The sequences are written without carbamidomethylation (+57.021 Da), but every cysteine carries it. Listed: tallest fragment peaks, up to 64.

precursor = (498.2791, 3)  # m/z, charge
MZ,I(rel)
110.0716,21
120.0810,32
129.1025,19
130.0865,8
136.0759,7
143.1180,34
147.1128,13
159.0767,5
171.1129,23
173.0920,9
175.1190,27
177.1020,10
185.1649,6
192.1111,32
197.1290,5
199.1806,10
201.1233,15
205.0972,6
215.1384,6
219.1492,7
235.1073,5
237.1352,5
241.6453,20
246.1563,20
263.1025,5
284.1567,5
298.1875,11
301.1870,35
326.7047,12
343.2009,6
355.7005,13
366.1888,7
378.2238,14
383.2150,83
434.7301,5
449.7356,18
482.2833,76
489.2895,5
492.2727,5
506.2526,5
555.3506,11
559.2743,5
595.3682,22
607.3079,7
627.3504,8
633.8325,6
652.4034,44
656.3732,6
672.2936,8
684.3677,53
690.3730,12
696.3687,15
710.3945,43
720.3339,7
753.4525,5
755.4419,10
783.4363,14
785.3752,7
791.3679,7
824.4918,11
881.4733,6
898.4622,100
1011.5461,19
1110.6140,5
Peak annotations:
175.12  y(1)
246.16  y(2)
383.22  y(3)
192.11  y(3)^2
482.28  y(4)
241.65  y(4)^2
595.37  y(5)
298.19  y(5)^2
710.39  y(6)
355.70  y(6)^2
633.83  y(11)^2
690.37  y(12)^2
627.35  b(5)
684.37  b(6)
783.44  b(7)
898.46  b(8)
449.74  b(8)^2
1011.55  b(9)
1110.61  b(10)
366.19  y(3)-17
199.18  a(2)
656.37  a(6)
755.44  a(7)
492.27  precursor-18^3
237.14  int. VH
110.07  immonium H
Matches:
  IIRDEGVDIVHAR (95%)
Mods: none
Chemical formula: C64H109N21O20
Theoretical neutral mass: 1491.8158 Da
Error: -0.2 ppm
Share of listed intensity explained: 60%
Cleavages seen: 10 of 12
Precursor neutral mass: 1491.815 Da

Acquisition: Species: Methylocystis hydrogenophila. Conditions of this sample: strain: SC2; material: cells. Proteolysis was carried out with trypsin. MS/MS acquired on Q Exactive.